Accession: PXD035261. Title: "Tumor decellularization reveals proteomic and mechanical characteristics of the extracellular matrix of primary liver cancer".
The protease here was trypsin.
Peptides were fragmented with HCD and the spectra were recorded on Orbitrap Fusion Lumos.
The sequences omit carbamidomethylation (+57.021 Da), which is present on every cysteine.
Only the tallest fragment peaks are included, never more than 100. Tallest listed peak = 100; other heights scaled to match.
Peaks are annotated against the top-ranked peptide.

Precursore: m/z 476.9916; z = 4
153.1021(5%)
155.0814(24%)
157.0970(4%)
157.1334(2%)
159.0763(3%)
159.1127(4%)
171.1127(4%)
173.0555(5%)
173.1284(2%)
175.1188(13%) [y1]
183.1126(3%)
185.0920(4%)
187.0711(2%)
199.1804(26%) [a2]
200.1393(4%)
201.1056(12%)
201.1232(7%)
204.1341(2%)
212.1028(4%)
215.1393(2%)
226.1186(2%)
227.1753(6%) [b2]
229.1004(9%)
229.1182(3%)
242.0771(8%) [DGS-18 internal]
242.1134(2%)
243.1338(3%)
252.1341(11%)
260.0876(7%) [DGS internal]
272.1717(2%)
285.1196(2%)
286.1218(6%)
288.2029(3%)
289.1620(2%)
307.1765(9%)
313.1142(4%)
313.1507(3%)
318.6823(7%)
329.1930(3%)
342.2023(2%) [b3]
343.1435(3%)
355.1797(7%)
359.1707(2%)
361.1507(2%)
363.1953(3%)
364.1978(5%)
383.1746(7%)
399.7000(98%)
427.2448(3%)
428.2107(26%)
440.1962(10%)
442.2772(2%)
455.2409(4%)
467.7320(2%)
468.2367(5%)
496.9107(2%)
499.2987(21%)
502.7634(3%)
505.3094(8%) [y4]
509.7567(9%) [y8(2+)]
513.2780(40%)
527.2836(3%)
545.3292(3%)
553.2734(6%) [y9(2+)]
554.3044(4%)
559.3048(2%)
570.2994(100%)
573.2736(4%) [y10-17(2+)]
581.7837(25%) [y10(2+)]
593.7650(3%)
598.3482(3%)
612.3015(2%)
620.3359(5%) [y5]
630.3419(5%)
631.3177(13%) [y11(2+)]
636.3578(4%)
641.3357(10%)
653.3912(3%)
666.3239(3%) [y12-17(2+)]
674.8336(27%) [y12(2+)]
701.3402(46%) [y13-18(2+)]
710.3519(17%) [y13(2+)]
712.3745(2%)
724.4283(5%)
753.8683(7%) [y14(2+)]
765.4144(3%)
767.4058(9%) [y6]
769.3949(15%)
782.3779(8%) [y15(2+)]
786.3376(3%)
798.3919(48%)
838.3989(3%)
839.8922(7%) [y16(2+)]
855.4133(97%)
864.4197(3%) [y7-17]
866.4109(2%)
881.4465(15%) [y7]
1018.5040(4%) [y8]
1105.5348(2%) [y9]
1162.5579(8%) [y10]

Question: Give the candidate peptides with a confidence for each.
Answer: LLDGSASVGSHNFDTTKR, very high